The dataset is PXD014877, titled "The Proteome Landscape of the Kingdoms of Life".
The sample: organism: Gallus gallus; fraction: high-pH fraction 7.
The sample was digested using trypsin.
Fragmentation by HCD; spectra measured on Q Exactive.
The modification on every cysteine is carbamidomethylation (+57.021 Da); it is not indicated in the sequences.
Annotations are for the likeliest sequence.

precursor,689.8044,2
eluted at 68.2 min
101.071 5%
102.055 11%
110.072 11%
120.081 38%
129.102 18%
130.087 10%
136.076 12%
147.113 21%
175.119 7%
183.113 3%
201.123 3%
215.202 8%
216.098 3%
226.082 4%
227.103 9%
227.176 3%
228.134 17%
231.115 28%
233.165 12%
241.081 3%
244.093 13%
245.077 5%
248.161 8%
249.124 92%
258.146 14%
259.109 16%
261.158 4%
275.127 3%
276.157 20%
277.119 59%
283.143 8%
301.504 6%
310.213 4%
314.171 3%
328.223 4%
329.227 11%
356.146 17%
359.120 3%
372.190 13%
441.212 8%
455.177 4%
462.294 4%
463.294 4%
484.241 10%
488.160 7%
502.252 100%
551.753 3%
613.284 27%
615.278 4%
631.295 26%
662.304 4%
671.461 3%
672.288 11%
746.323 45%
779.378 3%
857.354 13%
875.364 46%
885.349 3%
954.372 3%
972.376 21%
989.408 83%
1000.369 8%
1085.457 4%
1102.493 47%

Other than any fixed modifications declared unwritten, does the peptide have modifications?
None.

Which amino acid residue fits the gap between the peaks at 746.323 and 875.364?
The spacing of 129.041 matches glutamate (E), whose residue mass is 129.043.

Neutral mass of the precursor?
In daltons, 1377.594, from (m/z − 1.00728) × 2.

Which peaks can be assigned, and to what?
- y1 +K, 147.113
- y2 +E, 276.157
- y4 +PE, 502.252
- y5 +E, 631.295
- y6 +D, 746.323
- y7 +E, 875.364
- y8 +N, 989.408
- y9 +L, 1102.493
- y9^2+, 551.753
- b2 +EF, 277.119
- y1-H2O, 129.102
- y1-NH3, 130.087
- y2-H2O, 258.146
- y4-H2O, 484.241
- y5-H2O, 613.284
- y7-H2O, 857.354
- y8-NH3, 972.376
- b2-H2O, 259.109
- b3-H2O, 372.190
- b5-H2O, 615.278
- a1, 102.055
- a2, 249.124
- int(NE-CO), 216.098
- int(NE-H2O), 226.082
- int(EP), 227.103
- int(LN), 228.134
- int(FL-CO), 233.165
- int(NE), 244.093
- int(ED), 245.077
- int(FL), 261.158
- int(EPE), 356.146
- int(NED), 359.120
- F immonium, 120.081

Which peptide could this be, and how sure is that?
EFLNEDEPEEK (firm)